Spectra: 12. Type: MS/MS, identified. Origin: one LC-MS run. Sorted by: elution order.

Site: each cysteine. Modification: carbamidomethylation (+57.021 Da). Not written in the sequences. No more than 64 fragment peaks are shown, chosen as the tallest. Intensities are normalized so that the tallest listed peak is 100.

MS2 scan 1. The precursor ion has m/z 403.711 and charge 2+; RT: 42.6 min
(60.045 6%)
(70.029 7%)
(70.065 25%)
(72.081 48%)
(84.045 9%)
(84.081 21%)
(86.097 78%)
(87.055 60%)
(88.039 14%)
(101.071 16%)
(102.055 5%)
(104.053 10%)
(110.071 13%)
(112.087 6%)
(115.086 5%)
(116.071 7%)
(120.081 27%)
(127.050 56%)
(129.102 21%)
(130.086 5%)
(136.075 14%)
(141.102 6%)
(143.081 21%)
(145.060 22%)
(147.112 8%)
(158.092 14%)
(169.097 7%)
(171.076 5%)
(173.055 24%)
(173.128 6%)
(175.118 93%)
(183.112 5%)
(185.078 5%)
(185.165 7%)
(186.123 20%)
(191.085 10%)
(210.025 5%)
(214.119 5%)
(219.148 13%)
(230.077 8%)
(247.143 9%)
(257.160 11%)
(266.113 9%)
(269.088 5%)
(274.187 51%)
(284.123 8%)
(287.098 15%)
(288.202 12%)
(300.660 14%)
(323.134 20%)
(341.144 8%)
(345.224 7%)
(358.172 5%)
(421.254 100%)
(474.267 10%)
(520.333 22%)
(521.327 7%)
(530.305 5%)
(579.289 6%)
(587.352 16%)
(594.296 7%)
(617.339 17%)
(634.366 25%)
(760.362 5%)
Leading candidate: GDNVFVR - firm
Calculated mass: 805.4083 Da
Matched intensity: 52%
Protein match: C1q domain-containing protein (MEDL_60701, A0A8S3UY25)
Residues: 138-144
Fragment matches:
m/z 175.12: y1+
m/z 274.19: y2+
m/z 421.25: y3+
m/z 634.37: y5+
m/z 173.06: b2+
m/z 287.10: b3+
m/z 158.09: y1-NH3+
m/z 257.16: y2-NH3+
m/z 617.34: y5-NH3+
m/z 269.09: b3-H2O+
m/z 145.06: a2+
m/z 186.12: int(NV-CO)
m/z 214.12: int(NV)
m/z 219.15: int(VF-CO)
m/z 230.08: int(DN)
m/z 247.14: int(VF)
m/z 72.08: imm V
m/z 87.06: imm N
m/z 88.04: imm D
m/z 112.09: imm R-NH3
m/z 120.08: imm F

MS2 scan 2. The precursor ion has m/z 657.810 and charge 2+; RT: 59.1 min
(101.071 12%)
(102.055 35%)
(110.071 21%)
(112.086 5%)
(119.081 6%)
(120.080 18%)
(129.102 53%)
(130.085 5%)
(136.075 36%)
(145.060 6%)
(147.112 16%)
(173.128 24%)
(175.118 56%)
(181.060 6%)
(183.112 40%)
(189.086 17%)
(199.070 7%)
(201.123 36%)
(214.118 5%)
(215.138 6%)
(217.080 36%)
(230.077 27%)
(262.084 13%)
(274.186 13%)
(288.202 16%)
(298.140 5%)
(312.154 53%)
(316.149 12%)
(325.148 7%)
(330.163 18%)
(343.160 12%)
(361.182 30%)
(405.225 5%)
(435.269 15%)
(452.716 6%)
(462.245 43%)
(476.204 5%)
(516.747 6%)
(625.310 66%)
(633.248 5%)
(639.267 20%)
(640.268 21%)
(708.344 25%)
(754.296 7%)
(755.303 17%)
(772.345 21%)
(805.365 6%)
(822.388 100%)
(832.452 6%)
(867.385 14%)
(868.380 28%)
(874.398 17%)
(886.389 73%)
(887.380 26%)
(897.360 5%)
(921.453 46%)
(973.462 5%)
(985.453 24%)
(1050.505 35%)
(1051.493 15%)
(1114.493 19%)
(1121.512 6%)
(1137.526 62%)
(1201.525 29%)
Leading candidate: ISEVNM(+15.99)YGMVR - firm
Calculated mass: 1313.6108 Da
Matched intensity: 61%
Fragment matches:
m/z 175.12: y1+
m/z 274.19: y2+
m/z 405.23: y3+
m/z 462.25: y4+
m/z 625.31: y5+
m/z 772.35: y6+
m/z 886.39: y7+
m/z 985.45: y8+
m/z 1114.49: y9+
m/z 1201.53: y10+
m/z 201.12: b2+
m/z 330.16: b3+
m/z 708.34: y6-CH4SO+
m/z 822.39: y7-CH4SO+
m/z 921.45: y8-CH4SO+
m/z 1137.53: y10-CH4SO+
m/z 183.11: b2-H2O+
m/z 312.15: b3-H2O+
m/z 173.13: a2+
m/z 298.14: int(SEV-H2O)
m/z 316.15: int(SEV)
m/z 325.15: int(EVN-H2O)
m/z 343.16: int(EVN)
m/z 102.06: imm E
m/z 112.09: imm R-NH3
m/z 136.08: imm Y

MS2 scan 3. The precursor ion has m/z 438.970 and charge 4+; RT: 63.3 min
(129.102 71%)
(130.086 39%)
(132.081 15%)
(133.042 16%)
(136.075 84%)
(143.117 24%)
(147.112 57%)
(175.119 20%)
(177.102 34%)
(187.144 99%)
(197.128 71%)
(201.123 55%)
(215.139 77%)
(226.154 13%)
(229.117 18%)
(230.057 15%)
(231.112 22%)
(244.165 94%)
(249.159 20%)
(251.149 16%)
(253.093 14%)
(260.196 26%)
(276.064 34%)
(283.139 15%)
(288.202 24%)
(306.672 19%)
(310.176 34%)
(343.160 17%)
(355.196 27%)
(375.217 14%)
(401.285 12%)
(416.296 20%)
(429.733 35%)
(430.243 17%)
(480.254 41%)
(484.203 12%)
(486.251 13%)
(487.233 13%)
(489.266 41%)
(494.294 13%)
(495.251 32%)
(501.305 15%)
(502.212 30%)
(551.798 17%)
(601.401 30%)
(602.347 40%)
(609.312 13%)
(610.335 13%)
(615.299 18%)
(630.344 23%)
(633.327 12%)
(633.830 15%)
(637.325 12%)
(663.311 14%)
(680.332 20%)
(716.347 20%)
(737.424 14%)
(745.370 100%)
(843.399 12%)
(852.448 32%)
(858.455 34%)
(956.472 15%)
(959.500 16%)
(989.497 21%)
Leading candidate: VCDIYLHDKDLAYK - firm
Calculated mass: 1751.8553 Da
Matched intensity: 26%
Protein match: Small ribosomal subunit protein mS39 (MEDL_55204, A0A8S3UPG8)
Residues: 369-382
Fragment matches:
m/z 147.11: y1+
m/z 310.18: y2+
m/z 494.29: y4+
m/z 609.31: y5+
m/z 737.42: y6+
m/z 852.45: y7+
m/z 989.50: y8+
m/z 495.25: y8++
m/z 551.80: y9++
m/z 633.33: y10++
m/z 129.10: y1-H2O+
m/z 130.09: y1-NH3+
m/z 486.25: y8-H2O++
m/z 133.04: imm C(cam)
m/z 136.08: imm Y
m/z 633.83: y10++ isotope

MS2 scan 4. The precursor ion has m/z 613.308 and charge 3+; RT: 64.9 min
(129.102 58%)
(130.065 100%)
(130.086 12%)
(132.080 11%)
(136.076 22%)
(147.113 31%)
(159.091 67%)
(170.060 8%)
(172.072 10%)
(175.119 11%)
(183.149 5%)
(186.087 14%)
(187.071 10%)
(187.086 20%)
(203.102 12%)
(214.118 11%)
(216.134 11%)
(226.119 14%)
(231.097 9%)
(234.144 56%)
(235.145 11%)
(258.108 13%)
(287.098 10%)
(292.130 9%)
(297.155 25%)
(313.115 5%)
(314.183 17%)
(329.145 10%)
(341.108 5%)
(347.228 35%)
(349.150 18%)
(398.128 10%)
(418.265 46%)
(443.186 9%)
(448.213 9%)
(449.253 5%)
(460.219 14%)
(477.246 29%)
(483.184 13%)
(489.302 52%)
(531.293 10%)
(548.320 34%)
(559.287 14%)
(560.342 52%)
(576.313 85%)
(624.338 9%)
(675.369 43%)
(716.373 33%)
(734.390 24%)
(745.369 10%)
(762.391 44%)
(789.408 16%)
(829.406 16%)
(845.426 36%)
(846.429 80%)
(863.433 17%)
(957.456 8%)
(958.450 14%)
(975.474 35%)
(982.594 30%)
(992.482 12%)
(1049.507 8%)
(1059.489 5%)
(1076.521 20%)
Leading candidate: KGQYVWTEGNDAAALSK - firm
Calculated mass: 1836.9006 Da
Matched intensity: 78%
Fragment matches:
m/z 147.11: y1+
m/z 234.14: y2+
m/z 347.23: y3+
m/z 418.27: y4+
m/z 489.30: y5+
m/z 560.34: y6+
m/z 675.37: y7+
m/z 789.41: y8+
m/z 846.43: y9+
m/z 975.47: y10+
m/z 1076.52: y11+
m/z 314.18: b3+
m/z 477.25: b4+
m/z 576.31: b5+
m/z 762.39: b6+
m/z 863.43: b7+
m/z 992.48: b8+
m/z 1049.51: b9+
m/z 129.10: y1-H2O+
m/z 130.09: y1-NH3+
m/z 216.13: y2-H2O+
m/z 829.41: y9-NH3+
m/z 957.46: y10-H2O+
m/z 958.45: y10-NH3+
m/z 1059.49: y11-NH3+
m/z 297.16: b3-NH3+
m/z 460.22: b4-NH3+
m/z 559.29: b5-NH3+
m/z 745.37: b6-NH3+
m/z 845.43: b7-H2O+
m/z 449.25: a4+
m/z 548.32: a5+
m/z 172.07: int(GN)
m/z 186.09: int(GQ)
m/z 187.07: int(EG)
m/z 203.10: int(TE-CO)
m/z 214.12: int(AAA)
m/z 231.10: int(TE)
m/z 258.11: int(DAA)
m/z 287.10: int(GND)
m/z 292.13: int(QY)
m/z 329.15: int(DAAA)
m/z 349.15: int(GQY)
m/z 136.08: imm Y
m/z 159.09: imm W
m/z 235.15: y2+ isotope

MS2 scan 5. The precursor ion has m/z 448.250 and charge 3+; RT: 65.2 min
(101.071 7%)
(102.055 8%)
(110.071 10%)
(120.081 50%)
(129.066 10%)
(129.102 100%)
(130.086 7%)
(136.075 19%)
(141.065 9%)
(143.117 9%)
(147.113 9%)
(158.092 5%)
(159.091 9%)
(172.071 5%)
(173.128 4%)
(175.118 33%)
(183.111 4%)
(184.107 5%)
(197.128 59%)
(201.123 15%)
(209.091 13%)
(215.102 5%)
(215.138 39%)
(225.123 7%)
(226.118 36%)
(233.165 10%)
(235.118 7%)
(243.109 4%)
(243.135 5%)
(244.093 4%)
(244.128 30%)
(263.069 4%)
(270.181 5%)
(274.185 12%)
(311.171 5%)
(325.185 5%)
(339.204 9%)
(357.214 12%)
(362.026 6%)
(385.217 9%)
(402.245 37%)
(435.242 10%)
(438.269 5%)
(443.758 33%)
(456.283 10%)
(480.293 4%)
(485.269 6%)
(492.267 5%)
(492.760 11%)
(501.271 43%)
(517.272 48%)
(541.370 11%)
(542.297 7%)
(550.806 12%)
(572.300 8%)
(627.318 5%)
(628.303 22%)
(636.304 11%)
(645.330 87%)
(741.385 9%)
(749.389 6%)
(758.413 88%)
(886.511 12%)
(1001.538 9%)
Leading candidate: ELVDKLQDQVR - firm
Calculated mass: 1341.7252 Da
Matched intensity: 57%
Protein match: Vitellogenin (MEDL_8662, A0A8S3QDI8)
Residues: 1628-1638
Fragment matches:
m/z 175.12: y1+
m/z 274.19: y2+
m/z 402.25: y3+
m/z 517.27: y4+
m/z 645.33: y5+
m/z 758.41: y6+
m/z 886.51: y7+
m/z 443.76: y7++
m/z 1001.54: y8+
m/z 501.27: y8++
m/z 550.81: y9++
m/z 243.14: b2+
m/z 158.09: y1-NH3+
m/z 385.22: y3-NH3+
m/z 627.32: y5-H2O+
m/z 628.30: y5-NH3+
m/z 741.39: y6-NH3+
m/z 435.24: y7-NH3++
m/z 492.27: y8-H2O++
m/z 492.76: y8-NH3++
m/z 542.30: y9-NH3++
m/z 225.12: b2-H2O+
m/z 102.06: a1+
m/z 215.14: a2+
m/z 215.10: int(VD)
m/z 244.09: int(QD)
m/z 244.13: int(DK)
m/z 357.21: int(DKL)
m/z 456.28: int(LVDK)
m/z 485.27: int(DKLQ)
m/z 101.07: imm Q

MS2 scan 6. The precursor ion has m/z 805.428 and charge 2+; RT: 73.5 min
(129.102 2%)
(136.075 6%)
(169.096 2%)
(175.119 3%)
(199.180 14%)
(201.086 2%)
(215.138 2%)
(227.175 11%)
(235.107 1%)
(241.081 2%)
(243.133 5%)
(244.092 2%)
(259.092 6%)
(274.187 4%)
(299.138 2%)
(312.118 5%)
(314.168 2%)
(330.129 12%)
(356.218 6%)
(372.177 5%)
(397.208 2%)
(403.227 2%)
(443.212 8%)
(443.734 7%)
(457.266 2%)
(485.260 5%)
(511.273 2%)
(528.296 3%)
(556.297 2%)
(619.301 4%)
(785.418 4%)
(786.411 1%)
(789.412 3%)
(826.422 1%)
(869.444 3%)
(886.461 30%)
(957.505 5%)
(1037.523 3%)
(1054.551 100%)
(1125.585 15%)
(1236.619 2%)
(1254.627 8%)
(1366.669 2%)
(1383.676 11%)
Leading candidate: IIEEAPAPGLSEEVR - firm
Calculated mass: 1608.8359 Da
Matched intensity: 91%
Fragment matches:
m/z 175.12: y1+
m/z 274.19: y2+
m/z 403.23: y3+
m/z 619.30: y5+
m/z 789.41: y7+
m/z 886.46: y8+
m/z 443.73: y8++
m/z 957.51: y9+
m/z 1054.55: y10+
m/z 1125.59: y11+
m/z 1254.63: y12+
m/z 1383.68: y13+
m/z 227.18: b2+
m/z 356.22: b3+
m/z 485.26: b4+
m/z 556.30: b5+
m/z 869.44: y8-NH3+
m/z 1037.52: y10-NH3+
m/z 1236.62: y12-H2O+
m/z 199.18: a2+
m/z 457.27: a4+
m/z 169.10: int(AP)
m/z 201.09: int(EA)
m/z 215.14: int(IE-CO)
m/z 241.08: int(EE-H2O)
m/z 243.13: int(IE)
m/z 259.09: int(EE)
m/z 312.12: int(EEA-H2O)
m/z 330.13: int(EEA)
m/z 372.18: int(IEE)
m/z 443.21: int(IEEA)

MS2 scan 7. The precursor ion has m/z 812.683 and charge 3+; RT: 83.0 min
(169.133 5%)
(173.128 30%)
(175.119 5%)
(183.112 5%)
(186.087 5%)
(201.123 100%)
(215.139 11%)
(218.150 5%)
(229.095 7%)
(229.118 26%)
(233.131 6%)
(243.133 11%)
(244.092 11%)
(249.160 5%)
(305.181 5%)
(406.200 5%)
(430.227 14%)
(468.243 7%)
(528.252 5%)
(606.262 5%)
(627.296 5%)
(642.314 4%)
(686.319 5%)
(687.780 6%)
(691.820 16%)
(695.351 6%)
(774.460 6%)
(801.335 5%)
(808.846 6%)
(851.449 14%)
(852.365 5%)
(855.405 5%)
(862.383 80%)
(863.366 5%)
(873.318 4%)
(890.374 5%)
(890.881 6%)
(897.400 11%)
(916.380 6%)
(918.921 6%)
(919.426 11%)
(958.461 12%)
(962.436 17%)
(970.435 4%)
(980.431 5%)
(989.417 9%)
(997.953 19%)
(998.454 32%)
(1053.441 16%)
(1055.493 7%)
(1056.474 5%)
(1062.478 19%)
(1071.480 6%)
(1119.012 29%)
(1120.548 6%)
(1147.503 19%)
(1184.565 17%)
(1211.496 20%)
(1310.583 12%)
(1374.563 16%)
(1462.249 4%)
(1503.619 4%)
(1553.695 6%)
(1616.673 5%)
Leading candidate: DIANNEYLEYGTHDDAM(+15.99)YGTK - firm
Calculated mass: 2435.0223 Da
Matched intensity: 37%
Protein match: CASK (MEDL_45082, A0A8S3TFD3)
Residues: 772-792
Fragment matches:
m/z 305.18: y3+
m/z 468.24: y4+
m/z 686.32: y6+
m/z 801.34: y7+
m/z 916.38: y8+
m/z 1053.44: y9+
m/z 1211.50: y11+
m/z 606.26: y11++
m/z 1374.56: y12+
m/z 687.78: y12++
m/z 1503.62: y13+
m/z 1616.67: y14+
m/z 808.85: y14++
m/z 890.37: y15++
m/z 229.12: b2+
m/z 528.25: b5+
m/z 1062.48: b9+
m/z 1147.50: y11-CH4SO+
m/z 201.12: a2+
m/z 406.20: int(EYL)
m/z 890.88: y15++ isotope

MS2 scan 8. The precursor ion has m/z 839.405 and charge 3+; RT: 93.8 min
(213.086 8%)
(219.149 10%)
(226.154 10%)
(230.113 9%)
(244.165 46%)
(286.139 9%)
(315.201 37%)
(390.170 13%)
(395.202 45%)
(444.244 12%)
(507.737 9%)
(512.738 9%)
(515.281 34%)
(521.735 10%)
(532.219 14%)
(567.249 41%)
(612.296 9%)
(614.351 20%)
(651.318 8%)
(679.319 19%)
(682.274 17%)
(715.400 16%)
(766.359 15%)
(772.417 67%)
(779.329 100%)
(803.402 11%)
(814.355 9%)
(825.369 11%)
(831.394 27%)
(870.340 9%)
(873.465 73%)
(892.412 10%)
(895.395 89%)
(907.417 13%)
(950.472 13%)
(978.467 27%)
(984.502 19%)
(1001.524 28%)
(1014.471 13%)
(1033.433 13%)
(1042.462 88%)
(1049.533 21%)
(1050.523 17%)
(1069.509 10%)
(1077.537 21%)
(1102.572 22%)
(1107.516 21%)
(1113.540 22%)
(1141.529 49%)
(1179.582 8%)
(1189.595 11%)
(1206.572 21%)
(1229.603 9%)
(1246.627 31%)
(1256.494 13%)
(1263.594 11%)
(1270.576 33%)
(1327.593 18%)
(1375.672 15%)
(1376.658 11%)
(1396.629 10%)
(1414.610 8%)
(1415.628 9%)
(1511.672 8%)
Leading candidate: FRDM(+15.99)LSEFVEGSTQTGTVAEAPK - firm
Calculated mass: 2515.1901 Da
Matched intensity: 65%
Protein match: PURA (MEDL_38951, A0A8S3SWU9)
Residues: 225-247
Fragment matches:
m/z 244.17: y2+
m/z 315.20: y3+
m/z 444.24: y4+
m/z 515.28: y5+
m/z 614.35: y6+
m/z 715.40: y7+
m/z 772.42: y8+
m/z 873.47: y9+
m/z 1001.52: y10+
m/z 1102.57: y11+
m/z 1189.60: y12+
m/z 1246.63: y13+
m/z 1375.67: y14+
m/z 679.32: b5+
m/z 766.36: b6+
m/z 895.40: b7+
m/z 1042.46: b8+
m/z 521.74: b8++
m/z 1141.53: b9+
m/z 1270.58: b10+
m/z 1327.59: b11+
m/z 226.15: y2-H2O+
m/z 984.50: y10-NH3+
m/z 1229.60: y13-NH3+
m/z 831.39: b7-CH4SO+
m/z 978.47: b8-CH4SO+
m/z 1077.54: b9-CH4SO+
m/z 1206.57: b10-CH4SO+
m/z 1263.59: b11-CH4SO+
m/z 1396.63: b12-H2O+
m/z 1014.47: a8+
m/z 1113.54: a9+
m/z 230.11: int(TQ)
m/z 286.14: int(VEG)

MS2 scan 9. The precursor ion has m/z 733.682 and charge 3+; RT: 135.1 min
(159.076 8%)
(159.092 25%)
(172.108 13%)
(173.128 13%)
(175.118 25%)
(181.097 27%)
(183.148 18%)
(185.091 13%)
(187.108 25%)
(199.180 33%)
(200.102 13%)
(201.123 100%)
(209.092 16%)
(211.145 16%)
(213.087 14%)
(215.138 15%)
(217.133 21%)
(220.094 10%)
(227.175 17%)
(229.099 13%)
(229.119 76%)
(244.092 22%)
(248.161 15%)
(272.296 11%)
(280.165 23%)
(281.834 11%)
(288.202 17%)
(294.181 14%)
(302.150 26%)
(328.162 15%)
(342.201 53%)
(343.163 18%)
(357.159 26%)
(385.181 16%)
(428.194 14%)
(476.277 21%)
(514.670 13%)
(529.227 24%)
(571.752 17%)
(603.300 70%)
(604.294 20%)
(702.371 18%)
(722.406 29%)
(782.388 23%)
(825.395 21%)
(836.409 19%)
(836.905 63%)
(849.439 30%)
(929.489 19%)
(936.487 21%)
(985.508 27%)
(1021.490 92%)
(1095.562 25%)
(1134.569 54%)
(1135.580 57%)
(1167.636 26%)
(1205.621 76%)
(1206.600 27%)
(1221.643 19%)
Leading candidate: (-17.03)-QPVSDQPMQALGDFVHQYR - good
Calculated mass: 2198.0215 Da
Matched intensity: 40%
Fragment matches:
m/z 175.12: y1+
m/z 603.30: y4+
m/z 302.15: y4++
m/z 702.37: y5+
m/z 849.44: y6+
m/z 1021.49: y8+
m/z 1134.57: y9+
m/z 1205.62: y10+
m/z 209.09: b2+
m/z 836.41: y14-H2O++
m/z 836.91: y14-NH3++
m/z 181.10: a2+
m/z 280.17: a3+
m/z 357.16: int(QPM)
m/z 428.19: int(PMQA)
m/z 1135.58: y9+ isotope

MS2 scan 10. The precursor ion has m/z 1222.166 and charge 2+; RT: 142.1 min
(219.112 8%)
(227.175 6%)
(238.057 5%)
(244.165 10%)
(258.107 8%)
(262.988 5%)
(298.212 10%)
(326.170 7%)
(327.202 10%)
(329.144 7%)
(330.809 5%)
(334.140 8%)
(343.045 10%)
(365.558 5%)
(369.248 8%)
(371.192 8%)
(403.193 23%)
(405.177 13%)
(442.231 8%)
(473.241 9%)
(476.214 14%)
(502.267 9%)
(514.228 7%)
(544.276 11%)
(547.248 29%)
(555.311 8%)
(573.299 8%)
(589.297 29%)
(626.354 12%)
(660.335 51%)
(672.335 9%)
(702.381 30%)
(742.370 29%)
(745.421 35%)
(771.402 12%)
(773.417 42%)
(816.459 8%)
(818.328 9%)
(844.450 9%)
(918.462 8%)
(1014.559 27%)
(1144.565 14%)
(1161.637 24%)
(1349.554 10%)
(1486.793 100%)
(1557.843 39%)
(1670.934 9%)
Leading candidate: IIAFADAAIAPIDFPTAPAYAVPK - good
Calculated mass: 2442.3199 Da
Matched intensity: 55%
Protein match: acetyl-CoA C-acetyltransferase (MEDL_23607, A0A8S3RLH2)
Residues: 295-318
Fragment matches:
m/z 244.17: y2+
m/z 745.42: y7+
m/z 816.46: y8+
m/z 1014.56: y10+
m/z 1161.64: y11+
m/z 1486.79: y14+
m/z 1557.84: y15+
m/z 227.18: b2+
m/z 298.21: b3+
m/z 702.38: b7+
m/z 773.42: b8+
m/z 219.11: int(AF)
m/z 258.11: int(ADA)
m/z 326.17: int(PID)
m/z 327.20: int(AAIA)
m/z 329.14: int(ADAA)
m/z 334.14: int(FAD)
m/z 371.19: int(DAAI)
m/z 405.18: int(AFAD)
m/z 473.24: int(PIDF)
m/z 502.27: int(PAYAV)

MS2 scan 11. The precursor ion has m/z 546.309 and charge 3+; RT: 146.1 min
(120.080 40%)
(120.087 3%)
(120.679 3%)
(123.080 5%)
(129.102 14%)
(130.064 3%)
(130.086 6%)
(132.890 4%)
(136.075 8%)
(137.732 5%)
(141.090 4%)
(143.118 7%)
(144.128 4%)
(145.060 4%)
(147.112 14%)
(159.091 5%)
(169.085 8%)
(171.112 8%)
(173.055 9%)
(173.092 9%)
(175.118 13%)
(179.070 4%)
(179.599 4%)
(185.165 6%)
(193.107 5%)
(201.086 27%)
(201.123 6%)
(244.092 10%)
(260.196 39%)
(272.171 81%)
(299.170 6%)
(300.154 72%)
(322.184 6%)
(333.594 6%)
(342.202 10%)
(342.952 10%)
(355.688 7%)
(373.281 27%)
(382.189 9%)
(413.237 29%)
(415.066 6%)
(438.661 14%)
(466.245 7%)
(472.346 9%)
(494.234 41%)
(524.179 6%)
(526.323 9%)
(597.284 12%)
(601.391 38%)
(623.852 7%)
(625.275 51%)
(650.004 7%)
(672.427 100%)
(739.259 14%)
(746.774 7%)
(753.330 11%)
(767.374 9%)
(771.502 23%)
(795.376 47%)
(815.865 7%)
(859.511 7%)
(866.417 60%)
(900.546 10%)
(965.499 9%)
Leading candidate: DGALHMIGAVAEVLLK - firm
Calculated mass: 1635.9018 Da
Matched intensity: 65%
Fragment matches:
m/z 147.11: y1+
m/z 260.20: y2+
m/z 373.28: y3+
m/z 472.35: y4+
m/z 601.39: y5+
m/z 672.43: y6+
m/z 771.50: y7+
m/z 173.06: b2+
m/z 244.09: b3+
m/z 494.23: b5+
m/z 625.28: b6+
m/z 795.38: b8+
m/z 866.42: b9+
m/z 129.10: y1-H2O+
m/z 130.09: y1-NH3+
m/z 145.06: a2+
m/z 597.28: a6+
m/z 143.12: int(IG-CO)
m/z 171.11: int(IG)
m/z 173.09: int(AE-CO)
m/z 201.09: int(AE)
m/z 299.17: int(GAVA)
m/z 300.15: int(VAE)
m/z 322.18: int(ALH)
m/z 342.20: int(EVL)
m/z 382.19: int(LHM)
m/z 413.24: int(AEVL)

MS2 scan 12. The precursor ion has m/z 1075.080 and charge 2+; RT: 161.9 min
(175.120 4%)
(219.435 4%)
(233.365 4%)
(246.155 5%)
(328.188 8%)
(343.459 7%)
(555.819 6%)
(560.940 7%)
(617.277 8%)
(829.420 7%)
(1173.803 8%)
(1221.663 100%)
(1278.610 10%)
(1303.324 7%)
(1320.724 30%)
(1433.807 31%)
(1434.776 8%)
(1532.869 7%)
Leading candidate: SSDVLDVLVPILYFLNDAR - good
Calculated mass: 2148.1467 Da
Matched intensity: 77%
Protein match: Protein HID1,Mitochondrial dicarboxylate carrier,Mitochondrial dicarboxylate transporter (MEDL_43904, A0A8S3TBQ1)
Residues: 650-668
Fragment matches:
m/z 175.12: y1+
m/z 246.16: y2+
m/z 1221.66: y10+
m/z 1320.72: y11+
m/z 1433.81: y12+
m/z 1532.87: y13+
m/z 617.28: b6+
m/z 829.42: b8+
m/z 328.19: int(DVL)

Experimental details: The sample was obtained from Mytilus edulis. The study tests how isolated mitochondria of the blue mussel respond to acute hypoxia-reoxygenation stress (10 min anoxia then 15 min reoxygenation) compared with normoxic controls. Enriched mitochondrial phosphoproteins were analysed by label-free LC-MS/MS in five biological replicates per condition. Digestive gland mitochondria; Pro-Q Diamond phosphoprotein enrichment; short SDS-PAGE, in-gel reduction, alkylation, trypsin digestion, StageTip cleanup; nano-LC reversed phase ESI-MS/MS on Q Exactive Plus, label-free. Conditions of this sample: material: digestive gland mitochondria; extract: phosphoprotein enrichment; treatment: hypoxia-reoxygenation (10 min anoxia, 15 min reoxygenation). For digestion, trypsin was used.